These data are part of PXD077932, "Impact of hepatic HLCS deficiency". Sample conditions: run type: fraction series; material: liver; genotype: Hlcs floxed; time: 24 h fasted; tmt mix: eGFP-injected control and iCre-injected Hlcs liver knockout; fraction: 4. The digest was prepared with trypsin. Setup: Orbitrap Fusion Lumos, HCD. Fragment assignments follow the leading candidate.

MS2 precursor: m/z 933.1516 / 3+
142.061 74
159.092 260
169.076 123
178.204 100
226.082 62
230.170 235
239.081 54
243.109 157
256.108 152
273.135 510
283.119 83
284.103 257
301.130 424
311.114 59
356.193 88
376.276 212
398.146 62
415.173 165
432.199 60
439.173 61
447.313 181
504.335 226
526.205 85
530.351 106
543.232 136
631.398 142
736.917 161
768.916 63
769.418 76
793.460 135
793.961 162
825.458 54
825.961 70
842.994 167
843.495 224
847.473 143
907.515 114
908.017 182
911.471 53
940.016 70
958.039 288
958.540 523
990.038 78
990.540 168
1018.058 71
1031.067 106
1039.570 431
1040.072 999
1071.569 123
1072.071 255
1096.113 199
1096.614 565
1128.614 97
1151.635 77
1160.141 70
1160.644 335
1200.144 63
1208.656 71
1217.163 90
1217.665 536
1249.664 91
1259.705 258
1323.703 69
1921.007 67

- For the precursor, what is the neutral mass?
  2796.433 Da, found by subtracting 1.00728 from the m/z and multiplying the difference by 3.

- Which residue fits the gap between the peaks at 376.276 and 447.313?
  Taking the difference yields 71.037, in agreement with alanine (A), residue mass 71.037.

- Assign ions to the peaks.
  159.09	Imm-W
230.17	cleaved tag
273.14	a2
283.12	b2-H2O
284.10	b2-NH3
301.13	b2
356.19	internal NQL
376.28	y1
398.15	b3-NH3
415.17	b3
447.31	y2
526.21	b4-NH3
530.35	y3-CH4SO
543.23	b4
631.40	y4-CH4SO
736.92	y12-CH4SO++
768.92	y12++
769.42	y12++ isotope
793.46	y13-CH4SO++
793.96	y13-CH4SO++ isotope
825.46	y13++
825.96	y13++ isotope
847.47	y6-CH4SO
911.47	y6
958.04	y16-CH4SO++
958.54	y16-CH4SO++ isotope
990.04	y16++
990.54	y16++ isotope
1039.57	y17-CH4SO++
1040.07	y17-CH4SO++ isotope
1071.57	y17++
1072.07	y17++ isotope
1259.71	y10-CH4SO
1323.70	y10

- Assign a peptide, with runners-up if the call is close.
  NWNQLYTEVLGRPTTLSETM[+15.9949]AK[+229.1629] - 99%

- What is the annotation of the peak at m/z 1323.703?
  Ion y10 is the peak at m/z 1323.703: the last 10 residues (PTTLSETMAK), charge 1+.

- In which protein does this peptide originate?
  UDP-glucuronosyltransferase (Ugt2b34, Q8K154), residues 234 to 255.

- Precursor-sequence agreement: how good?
  The calculated m/z is 933.1512, so the error is +0.4 ppm.